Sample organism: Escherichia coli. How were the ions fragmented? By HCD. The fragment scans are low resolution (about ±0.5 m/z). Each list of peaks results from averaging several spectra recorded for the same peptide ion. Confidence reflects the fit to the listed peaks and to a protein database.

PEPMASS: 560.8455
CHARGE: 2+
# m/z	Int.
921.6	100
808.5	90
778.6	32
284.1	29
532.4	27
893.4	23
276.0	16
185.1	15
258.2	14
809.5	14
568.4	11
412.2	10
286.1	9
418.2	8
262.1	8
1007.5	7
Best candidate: AQLGIALGLHK, 90%
Modifications: none
Share of listed intensity explained: 56%
Backbone bonds with an ion: 3 of 10
From protein: Translocation and assembly module subunit TamA (tamA, P0ADE4)
Assignments: 284.1 y2; 808.5 y8; 809.5 y8 M+1; 921.6 y9